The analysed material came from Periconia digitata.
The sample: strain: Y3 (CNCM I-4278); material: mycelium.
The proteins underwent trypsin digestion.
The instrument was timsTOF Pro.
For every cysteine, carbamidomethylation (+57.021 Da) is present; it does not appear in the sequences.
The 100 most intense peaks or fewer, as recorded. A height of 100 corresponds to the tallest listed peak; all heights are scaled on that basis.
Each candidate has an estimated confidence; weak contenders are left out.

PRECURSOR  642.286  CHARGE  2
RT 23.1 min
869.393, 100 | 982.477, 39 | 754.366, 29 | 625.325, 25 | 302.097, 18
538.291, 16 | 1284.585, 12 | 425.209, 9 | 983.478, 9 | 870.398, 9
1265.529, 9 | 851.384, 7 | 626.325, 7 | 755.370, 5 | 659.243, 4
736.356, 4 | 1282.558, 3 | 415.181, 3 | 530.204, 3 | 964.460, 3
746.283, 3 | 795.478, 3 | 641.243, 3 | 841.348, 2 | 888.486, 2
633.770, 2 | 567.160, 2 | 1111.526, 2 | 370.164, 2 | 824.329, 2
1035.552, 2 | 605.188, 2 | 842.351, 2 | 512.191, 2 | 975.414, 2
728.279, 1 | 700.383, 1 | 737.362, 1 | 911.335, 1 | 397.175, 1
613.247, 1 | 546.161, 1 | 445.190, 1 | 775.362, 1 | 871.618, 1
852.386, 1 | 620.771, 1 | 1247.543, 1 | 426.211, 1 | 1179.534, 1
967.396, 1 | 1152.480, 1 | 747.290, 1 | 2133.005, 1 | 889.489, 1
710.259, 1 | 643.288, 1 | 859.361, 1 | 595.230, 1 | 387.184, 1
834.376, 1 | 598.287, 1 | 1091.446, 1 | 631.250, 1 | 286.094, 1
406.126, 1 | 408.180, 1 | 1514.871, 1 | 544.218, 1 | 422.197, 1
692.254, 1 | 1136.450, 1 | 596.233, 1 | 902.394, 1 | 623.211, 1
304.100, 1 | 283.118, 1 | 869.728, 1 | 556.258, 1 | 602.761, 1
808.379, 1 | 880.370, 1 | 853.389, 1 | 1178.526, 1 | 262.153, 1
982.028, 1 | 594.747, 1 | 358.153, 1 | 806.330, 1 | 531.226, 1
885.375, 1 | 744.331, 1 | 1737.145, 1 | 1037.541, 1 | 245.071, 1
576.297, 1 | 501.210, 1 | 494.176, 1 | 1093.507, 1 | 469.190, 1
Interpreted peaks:
262.15 → y2 +SR
425.21 → y3 +Y
538.29 → y4 +L
625.33 → y5 +S
754.37 → y6 +E
869.39 → y7 +D
982.48 → y8 +I
1111.53 → y9 +E
556.26 → y9++
302.10 → b3 +DGE
415.18 → b4 +I
530.20 → b5 +D
659.24 → b6 +E
746.28 → b7 +S
859.36 → b8 +L
408.18 → y3-NH3
736.36 → y6-H2O
851.38 → y7-H2O
964.46 → y8-H2O
1093.51 → y9-H2O
397.18 → b4-H2O
512.19 → b5-H2O
728.28 → b7-H2O
841.35 → b8-H2O
1091.45 → b10-H2O
387.18 → a4
631.25 → a6
633.77 → precursor-NH3++
445.19 → int. IDES
426.21 → y3 iso1
626.33 → y5 iso1
737.36 → y6-H2O iso1
747.29 → b7 iso1
755.37 → y6 iso1
842.35 → b8-H2O iso1
852.39 → y7-H2O iso1
853.39 → y7-H2O iso2
870.40 → y7 iso1
983.48 → y8 iso1
Peptide call: DGEIDESLYSR
ID confidence: almost certain, 99%
Modifications: none | Molecular formula: C53H82N14O23 | Calculated mass: 1282.5677 Da | Matched intensity: 79% | Bond coverage: 8 of 10 | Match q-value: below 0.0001 | Protein match: Ubiquitin-activating enzyme E1 1 (PDIGIT_LOCUS1867, A0A9W4U4U1) | Protein positions: 23-33 | Protein's organism: Periconia digitata | Neutral mass: 1282.557 Da | Residues the ladder does not order: D1-G2, S10-R11